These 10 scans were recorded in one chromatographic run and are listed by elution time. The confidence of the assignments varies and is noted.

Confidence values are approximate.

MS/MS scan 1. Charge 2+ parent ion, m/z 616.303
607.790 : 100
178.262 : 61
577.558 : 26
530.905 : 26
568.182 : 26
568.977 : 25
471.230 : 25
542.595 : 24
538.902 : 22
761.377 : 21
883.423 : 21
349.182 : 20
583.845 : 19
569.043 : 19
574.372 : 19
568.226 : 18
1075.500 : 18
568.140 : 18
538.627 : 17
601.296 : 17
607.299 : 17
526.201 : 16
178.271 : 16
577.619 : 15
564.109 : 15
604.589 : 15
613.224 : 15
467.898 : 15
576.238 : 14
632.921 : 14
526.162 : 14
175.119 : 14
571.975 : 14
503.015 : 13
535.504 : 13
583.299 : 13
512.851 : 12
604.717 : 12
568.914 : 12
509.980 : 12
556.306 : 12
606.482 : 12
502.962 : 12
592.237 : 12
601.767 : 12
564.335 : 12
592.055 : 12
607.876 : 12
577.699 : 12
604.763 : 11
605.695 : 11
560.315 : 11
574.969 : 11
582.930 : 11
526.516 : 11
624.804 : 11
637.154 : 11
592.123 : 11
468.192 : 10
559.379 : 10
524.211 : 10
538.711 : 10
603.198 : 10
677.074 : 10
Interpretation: RAGGEPSVESSR
Confidence: 90%
Explained peaks: {"175.119": "y1", "349.182": "y3", "471.230": "b5", "607.299": "precursor-H2O²⁺", "607.790": "precursor-NH3²⁺", "761.377": "y7", "883.423": "b9", "1075.500": "y11"}

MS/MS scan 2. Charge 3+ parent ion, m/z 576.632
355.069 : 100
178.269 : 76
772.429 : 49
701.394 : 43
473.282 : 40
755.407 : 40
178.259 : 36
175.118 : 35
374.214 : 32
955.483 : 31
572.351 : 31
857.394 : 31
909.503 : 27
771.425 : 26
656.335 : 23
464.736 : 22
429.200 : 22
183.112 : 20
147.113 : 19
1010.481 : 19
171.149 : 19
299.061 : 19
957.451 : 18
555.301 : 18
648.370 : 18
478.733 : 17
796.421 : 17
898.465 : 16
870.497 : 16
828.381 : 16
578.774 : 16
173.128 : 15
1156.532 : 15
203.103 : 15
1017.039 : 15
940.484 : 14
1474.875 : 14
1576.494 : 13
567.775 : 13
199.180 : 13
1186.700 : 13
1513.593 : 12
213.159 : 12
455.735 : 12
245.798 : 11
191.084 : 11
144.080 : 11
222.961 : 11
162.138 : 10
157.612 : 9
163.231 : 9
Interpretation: M[Oxidation]AGVRPDNVAEVVAGAR
Confidence: 99%
Explained peaks: {"175.118": "y1", "191.084": "a2", "374.214": "y4", "429.200": "b8²⁺", "473.282": "y5", "478.733": "b9²⁺", "555.301": "precursor-CH4SO³⁺", "572.351": "y6", "578.774": "b11²⁺", "701.394": "y7", "755.407": "y15²⁺", "772.429": "y8", "857.394": "b8", "1156.532": "b11"}

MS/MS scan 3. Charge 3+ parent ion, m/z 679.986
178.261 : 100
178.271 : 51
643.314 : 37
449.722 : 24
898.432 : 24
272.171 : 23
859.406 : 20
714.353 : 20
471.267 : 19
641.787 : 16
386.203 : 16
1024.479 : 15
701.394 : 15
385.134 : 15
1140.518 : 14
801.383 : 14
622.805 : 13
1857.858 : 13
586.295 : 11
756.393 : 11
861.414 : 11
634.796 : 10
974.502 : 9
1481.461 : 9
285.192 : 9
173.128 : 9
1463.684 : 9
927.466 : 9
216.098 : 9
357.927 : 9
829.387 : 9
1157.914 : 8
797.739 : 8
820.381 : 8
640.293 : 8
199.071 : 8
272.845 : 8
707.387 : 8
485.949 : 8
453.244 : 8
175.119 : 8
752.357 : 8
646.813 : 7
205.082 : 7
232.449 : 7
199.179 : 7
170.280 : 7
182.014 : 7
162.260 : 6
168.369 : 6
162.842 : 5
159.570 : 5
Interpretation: AAGLSLAGDPGDDPSAGDGAAPR
Confidence: 90%
Explained peaks: {"175.119": "y1", "216.098": "internal-SAG", "272.171": "y2", "385.134": "internal-DPGD", "449.722": "y10²⁺", "471.267": "y5", "586.295": "y6", "641.787": "y14²⁺", "643.314": "y7", "714.353": "y8", "756.393": "b9", "801.383": "y9", "898.432": "y10", "1140.518": "b13"}

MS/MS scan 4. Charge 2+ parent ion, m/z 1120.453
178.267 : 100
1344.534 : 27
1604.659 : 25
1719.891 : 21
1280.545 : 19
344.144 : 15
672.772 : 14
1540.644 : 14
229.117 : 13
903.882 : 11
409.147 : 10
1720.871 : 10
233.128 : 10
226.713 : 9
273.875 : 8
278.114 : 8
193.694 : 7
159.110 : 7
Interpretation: VEDYEPYPDEGM[Oxidation]GYGDYPK
Confidence: 60%
Alternatives: another sequence or form 40%
Explained peaks: {"229.117": "b2", "278.114": "internal-GYG", "344.144": "b3", "672.772": "y12²⁺", "1280.545": "y12-CH4SO", "1344.534": "y12", "1540.644": "y14-CH4SO", "1604.659": "y14"}

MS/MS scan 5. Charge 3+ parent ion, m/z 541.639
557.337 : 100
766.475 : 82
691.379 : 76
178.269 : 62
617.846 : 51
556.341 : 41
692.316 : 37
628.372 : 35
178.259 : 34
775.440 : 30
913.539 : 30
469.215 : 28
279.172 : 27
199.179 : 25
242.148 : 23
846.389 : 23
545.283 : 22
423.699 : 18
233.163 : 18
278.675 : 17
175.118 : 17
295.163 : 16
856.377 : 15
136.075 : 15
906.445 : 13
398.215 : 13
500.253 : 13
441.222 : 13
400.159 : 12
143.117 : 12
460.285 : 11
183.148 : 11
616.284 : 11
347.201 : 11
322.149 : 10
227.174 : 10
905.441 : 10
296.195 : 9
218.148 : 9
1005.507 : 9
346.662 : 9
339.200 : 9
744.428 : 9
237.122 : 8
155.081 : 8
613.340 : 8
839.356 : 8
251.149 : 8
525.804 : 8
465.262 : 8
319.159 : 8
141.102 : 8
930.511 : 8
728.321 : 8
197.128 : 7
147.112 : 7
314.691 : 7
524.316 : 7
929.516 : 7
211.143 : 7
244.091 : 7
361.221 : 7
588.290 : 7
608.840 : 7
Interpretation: AGIFPSHFPLPAAVAK
Confidence: 99%
Explained peaks: {"147.112": "y1", "218.148": "y2", "242.148": "b3", "278.675": "y6²⁺", "322.149": "internal-PSH", "339.200": "internal-PAAV", "469.215": "internal-FPSH", "525.804": "y10²⁺", "556.341": "y6", "608.840": "y12-H2O²⁺", "617.846": "y12²⁺", "691.379": "y13²⁺", "766.475": "y8", "913.539": "y9"}
Likely co-fragmented peptide: LHFFM[Oxidation]PGFAPLTAR [z=3] - y1 175.118, b2 251.149, y3 347.201, b3 398.215, y4 460.285, b4 545.283, y5 557.337, y6 628.372, b5 692.316, y7 775.440, b7 846.389, y9 929.516

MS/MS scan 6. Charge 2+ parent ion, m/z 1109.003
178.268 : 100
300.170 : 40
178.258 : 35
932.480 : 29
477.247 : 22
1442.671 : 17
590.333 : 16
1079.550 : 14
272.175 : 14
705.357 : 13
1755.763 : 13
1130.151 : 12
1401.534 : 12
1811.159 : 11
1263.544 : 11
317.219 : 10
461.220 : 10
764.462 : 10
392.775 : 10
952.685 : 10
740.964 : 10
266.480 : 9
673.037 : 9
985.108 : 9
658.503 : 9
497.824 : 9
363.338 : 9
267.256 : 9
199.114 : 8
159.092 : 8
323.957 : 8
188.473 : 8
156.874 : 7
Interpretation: LWVDTC[Carbamidomethyl]SEM[Oxidation]FGGLDIC[Carbamidomethyl]AVK
Confidence: 90%
Explained peaks: {"159.092": "W immonium", "272.175": "a2", "300.170": "b2", "317.219": "y3", "477.247": "y4", "590.333": "y5", "705.357": "y6", "932.480": "y9", "1079.550": "y10", "1442.671": "y13"}

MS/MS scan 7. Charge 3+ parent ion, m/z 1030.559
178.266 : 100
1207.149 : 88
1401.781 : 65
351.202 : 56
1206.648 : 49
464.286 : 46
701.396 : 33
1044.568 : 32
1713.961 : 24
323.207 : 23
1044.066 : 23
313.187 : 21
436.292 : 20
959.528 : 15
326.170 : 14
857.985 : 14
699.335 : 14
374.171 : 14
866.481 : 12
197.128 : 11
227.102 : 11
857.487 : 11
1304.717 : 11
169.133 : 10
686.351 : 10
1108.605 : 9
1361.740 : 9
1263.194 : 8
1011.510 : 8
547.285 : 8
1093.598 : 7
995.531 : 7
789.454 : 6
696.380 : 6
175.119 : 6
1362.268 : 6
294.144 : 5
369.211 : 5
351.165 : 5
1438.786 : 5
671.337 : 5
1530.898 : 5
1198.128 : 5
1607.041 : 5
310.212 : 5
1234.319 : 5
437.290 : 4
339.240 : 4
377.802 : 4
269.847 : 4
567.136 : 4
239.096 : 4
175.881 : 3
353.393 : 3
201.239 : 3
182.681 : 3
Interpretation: [Acetyl]-ATPGPVIPEVPFEPSKPPVIEGLSPTVHR
Confidence: 90%
Explained peaks: {"175.119": "y1", "294.144": "b3-H2O", "310.212": "internal-PVI", "313.187": "internal-PSK", "323.207": "internal-KPP", "326.170": "internal-PEV", "351.165": "b4-H2O", "351.202": "internal-PGPV", "374.171": "internal-PFE", "464.286": "internal-PGPVI", "547.285": "b6-H2O", "686.351": "internal-PFEPSK", "696.380": "y6", "699.335": "internal-PEVPFE", "701.396": "y13²⁺", "857.487": "y16²⁺", "857.985": "y16²⁺ isotope", "866.481": "y8", "995.531": "y9", "1044.066": "y19²⁺", "1044.568": "y19²⁺ isotope", "1093.598": "y20²⁺", "1108.605": "y10", "1198.128": "y22-NH3²⁺", "1206.648": "y22²⁺", "1207.149": "y22²⁺ isotope", "1263.194": "y23²⁺", "1304.717": "y12", "1401.781": "y13", "1713.961": "y16"}

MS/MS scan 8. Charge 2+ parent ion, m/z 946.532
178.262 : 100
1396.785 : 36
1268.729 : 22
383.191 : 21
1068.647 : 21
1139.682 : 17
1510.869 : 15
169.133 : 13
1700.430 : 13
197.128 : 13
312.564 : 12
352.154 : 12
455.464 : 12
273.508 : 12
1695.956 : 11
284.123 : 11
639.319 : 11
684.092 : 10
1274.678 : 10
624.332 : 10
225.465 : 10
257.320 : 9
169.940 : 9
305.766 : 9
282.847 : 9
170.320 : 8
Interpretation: VPADLGAEAGLQQLLGALR
Confidence: 90%
Explained peaks: {"169.133": "a2", "197.128": "b2", "284.123": "internal-PAD", "383.191": "b4", "624.332": "b7", "1068.647": "y10", "1139.682": "y11", "1268.729": "y12", "1396.785": "y14"}

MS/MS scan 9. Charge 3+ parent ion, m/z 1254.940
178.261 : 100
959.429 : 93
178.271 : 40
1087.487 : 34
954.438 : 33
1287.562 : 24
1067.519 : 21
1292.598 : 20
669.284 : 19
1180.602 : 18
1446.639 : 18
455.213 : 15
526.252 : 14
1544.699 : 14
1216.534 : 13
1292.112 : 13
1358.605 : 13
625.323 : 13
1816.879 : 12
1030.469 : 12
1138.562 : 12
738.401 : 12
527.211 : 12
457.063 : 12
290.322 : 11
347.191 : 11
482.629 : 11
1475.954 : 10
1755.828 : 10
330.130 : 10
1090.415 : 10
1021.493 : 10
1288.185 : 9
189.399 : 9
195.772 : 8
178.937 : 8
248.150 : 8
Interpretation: AEEPVEEAVIIPGADADAAVGTLVSAAEGAPGEEAEAEK
Confidence: 90%
Explained peaks: {"330.130": "b3", "347.191": "y3", "455.213": "internal-EEPV", "526.252": "b5", "527.211": "internal-PGADAD", "954.438": "b9", "959.429": "y9", "1030.469": "y10", "1067.519": "b10", "1087.487": "y11", "1180.602": "b11", "1216.534": "y12", "1287.562": "y13", "1292.112": "y28²⁺", "1358.605": "y14", "1544.699": "y16"}

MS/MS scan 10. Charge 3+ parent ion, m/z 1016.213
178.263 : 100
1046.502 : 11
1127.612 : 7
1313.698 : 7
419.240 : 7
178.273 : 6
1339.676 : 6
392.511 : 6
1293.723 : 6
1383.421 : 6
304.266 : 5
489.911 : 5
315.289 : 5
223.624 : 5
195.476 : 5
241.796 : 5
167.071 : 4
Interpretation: HPALPAMVNDPPVPALLWAQEVGQVLAGR
Confidence: 60%
Alternatives: another sequence or form 40%
Explained peaks: {"419.240": "b4", "1046.502": "b10", "1127.612": "y11", "1313.698": "y12", "1339.676": "b13"}

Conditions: The sample: organism: Papio (baboon). The peptides result from digestion with trypsin. The spectra come from Orbitrap Fusion Lumos, and fragmentation was by HCD.